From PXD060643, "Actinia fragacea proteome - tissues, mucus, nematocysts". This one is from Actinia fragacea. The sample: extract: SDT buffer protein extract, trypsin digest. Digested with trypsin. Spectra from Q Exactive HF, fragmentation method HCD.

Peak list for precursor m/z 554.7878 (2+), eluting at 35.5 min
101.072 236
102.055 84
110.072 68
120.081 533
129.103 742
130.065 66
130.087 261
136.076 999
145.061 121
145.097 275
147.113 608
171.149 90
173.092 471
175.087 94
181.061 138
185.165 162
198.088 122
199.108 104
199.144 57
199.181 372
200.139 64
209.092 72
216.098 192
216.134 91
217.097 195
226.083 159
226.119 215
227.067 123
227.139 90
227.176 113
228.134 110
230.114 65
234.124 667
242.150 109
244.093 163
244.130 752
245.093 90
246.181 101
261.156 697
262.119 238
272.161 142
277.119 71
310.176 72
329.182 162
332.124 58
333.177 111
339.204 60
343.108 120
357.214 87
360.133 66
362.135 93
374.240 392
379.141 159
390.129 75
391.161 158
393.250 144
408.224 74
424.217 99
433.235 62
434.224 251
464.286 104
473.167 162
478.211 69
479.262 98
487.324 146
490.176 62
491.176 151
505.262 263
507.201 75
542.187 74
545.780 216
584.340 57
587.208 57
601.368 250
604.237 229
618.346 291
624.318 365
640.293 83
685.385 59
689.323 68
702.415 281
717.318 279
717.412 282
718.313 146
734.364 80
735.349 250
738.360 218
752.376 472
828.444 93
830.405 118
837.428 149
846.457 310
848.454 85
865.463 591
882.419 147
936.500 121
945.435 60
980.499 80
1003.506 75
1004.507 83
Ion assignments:
102.055 → a1+
129.103 → y1-H2O+
130.087 → y1-NH3+
136.076 → immonium Y
147.113 → y1+
216.098 → a2+
226.083 → b2-H2O+
227.067 → b2-NH3+
244.093 → b2+
244.130 → y2-NH3+
261.156 → y2+
329.182 → internal TNL
357.214 → y3-NH3+
374.240 → y3+
390.129 → b3-NH3+
487.324 → y4+
491.176 → b4-NH3+
545.780 → p-H2O++
584.340 → y5-NH3+
601.368 → y5+
604.237 → b5-H2O+
685.385 → y6-NH3+
702.415 → y6+
717.318 → b6-H2O+
830.405 → b7-H2O+
848.454 → y7-NH3+
945.435 → b8-NH3+
Sequence: ENYTNLINK [99%]
Chemical formula: C48H77N13O17; Error: +4.5 ppm; Share of listed intensity explained: 39%; Bonds covered: 7 of 8; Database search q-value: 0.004